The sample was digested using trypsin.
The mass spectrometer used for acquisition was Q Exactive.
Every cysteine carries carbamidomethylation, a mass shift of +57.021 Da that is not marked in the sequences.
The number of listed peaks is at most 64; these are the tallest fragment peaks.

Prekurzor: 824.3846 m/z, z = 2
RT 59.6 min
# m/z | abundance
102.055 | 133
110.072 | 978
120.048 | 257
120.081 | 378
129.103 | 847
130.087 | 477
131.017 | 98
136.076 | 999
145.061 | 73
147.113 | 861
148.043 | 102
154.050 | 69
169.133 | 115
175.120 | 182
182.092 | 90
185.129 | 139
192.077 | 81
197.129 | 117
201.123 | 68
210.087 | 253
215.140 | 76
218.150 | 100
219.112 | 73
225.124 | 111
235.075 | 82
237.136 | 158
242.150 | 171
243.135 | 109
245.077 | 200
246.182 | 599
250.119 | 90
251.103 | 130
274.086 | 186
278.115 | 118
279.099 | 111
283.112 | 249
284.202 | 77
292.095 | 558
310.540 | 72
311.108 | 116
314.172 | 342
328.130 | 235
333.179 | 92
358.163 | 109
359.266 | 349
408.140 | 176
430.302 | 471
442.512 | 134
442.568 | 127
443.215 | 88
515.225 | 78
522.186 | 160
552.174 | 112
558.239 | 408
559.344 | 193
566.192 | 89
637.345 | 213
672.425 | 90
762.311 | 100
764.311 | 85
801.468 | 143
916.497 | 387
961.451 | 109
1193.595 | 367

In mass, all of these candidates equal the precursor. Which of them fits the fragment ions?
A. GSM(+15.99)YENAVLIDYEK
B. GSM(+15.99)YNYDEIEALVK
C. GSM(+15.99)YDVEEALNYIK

B

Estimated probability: 99%
Peaks accounted for: 102.055 [Imm-E], 129.103 [y1-H2O], 130.087 [y1-NH3], 136.076 [Imm-Y], 145.061 [b2], 147.113 [y1], 185.129 [int. AL], 215.140 [int. EI-CO], 225.124 [int. EI-H2O], 235.075 [int. SM(+15.99)], 243.135 [int. EI], 245.077 [int. DE], 246.182 [y2], 250.119 [int. YN-CO], 251.103 [int. YD-CO], 274.086 [b3-H2O], 278.115 [int. YN], 279.099 [int. YD], 283.112 [int. M(+15.99)Y-CO], 292.095 [b3], 311.108 [int. M(+15.99)Y], 314.172 [int. IEA], 358.163 [int. DEI], 359.266 [y3], 408.140 [int. YDE], 430.302 [y4], 443.215 [int. EIEA], 522.186 [int. NYDE], 552.174 [b5-NH3], 559.344 [y5], 672.425 [y6], 801.468 [y7], 916.497 [y8], 1193.595 [y10]